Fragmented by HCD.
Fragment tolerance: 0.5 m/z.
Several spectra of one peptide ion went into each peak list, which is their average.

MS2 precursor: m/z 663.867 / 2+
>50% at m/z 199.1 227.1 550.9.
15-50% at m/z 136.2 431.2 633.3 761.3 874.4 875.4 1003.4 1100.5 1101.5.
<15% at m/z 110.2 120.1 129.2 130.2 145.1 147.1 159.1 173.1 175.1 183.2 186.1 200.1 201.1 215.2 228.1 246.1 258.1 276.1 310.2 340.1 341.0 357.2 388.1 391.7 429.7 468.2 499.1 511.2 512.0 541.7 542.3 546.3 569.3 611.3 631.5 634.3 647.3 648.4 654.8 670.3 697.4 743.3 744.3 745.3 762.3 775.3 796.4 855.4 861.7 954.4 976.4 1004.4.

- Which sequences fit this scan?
  IIPEIQSDGQVK - high

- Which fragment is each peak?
  147.1 is y1+, 246.1 is y2+, 431.2 is y4+, 546.3 is y5+, 633.3 is y6+, 761.3 is y7+, 874.4 is y8+, 1003.4 is y9+, 1100.5 is y10+, 550.9 is y10++, 227.1 is b2+, 129.2 is y1-H2O+, 357.2 is y3-NH3+, 743.3 is y7-H2O+, 744.3 is y7-NH3+, 199.1 is a2+, 654.8 is p-H2O++, 634.3 is y6+ isotope, 745.3 is y7-NH3+ isotope, 762.3 is y7+ isotope, 875.4 is y8+ isotope, 1004.4 is y9+ isotope, 1101.5 is y10+ isotope

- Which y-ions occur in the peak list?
  y1, y2, y4, y5, y6, y7, y8, y9 and y10.

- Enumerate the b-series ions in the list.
  b2.

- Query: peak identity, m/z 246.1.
  The annotation at m/z 246.1 is y2+, which stands for the last 2 residues (VK), charge 1+.